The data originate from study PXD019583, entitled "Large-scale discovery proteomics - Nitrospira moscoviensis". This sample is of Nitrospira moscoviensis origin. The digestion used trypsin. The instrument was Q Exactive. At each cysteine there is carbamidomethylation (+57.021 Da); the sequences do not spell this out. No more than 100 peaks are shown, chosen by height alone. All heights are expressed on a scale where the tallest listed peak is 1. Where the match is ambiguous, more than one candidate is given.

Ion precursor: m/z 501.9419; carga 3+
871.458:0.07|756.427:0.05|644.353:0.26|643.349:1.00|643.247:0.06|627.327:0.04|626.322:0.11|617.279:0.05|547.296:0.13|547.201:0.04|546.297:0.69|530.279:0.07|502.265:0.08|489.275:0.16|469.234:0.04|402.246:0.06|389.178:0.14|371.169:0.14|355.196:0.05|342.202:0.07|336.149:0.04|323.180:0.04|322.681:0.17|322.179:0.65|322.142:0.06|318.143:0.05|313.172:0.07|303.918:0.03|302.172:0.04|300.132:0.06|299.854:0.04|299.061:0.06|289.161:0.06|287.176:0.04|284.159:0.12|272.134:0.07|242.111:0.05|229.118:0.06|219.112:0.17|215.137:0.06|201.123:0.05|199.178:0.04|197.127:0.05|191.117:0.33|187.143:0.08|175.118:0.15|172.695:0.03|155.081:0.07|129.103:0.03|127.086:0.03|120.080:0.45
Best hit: AFSTILDIPGSLNR 99%
PTMs: none | Monoisotopic mass: 1502.8093 Da | Precursor mass error: -3.6 ppm | Share of listed intensity explained: 85% | Bonds covered: 9 of 13 | Order not shown by the fragments: A1-F2, S3-L6
Fragment assignments: 643.35 [y6], 546.30 [y5], 322.18 [y6^2], 120.08 [Imm-F], 191.12 [a2], 644.35 [y6 M+1], 322.68 [y6^2 M+1], 219.11 [b2], 489.28 [y4], 175.12 [y1], 389.18 [b4-18], 547.30 [y5 M+1], 284.16 [int(STI-18)], 626.32 [y6-17], 187.14 [int(TI-28)], 871.46 [y8], 342.20 [int(ILD)], 155.08 [int(PG)], 313.17 [y6-18^2], 272.13 [y2-17], 229.12 [int(LD)], 402.25 [y3], 289.16 [y2], 215.14 [int(TI)], 355.20 [int(IPGS)], 756.43 [y7], 201.12 [int(SL)], 242.11 [int(PGS)], 197.13 [int(TI-18)], 302.17 [int(STI)], 323.18 [y6^2 M+2], 627.33 [y6-17 M+1], 127.09 [int(PG-28)]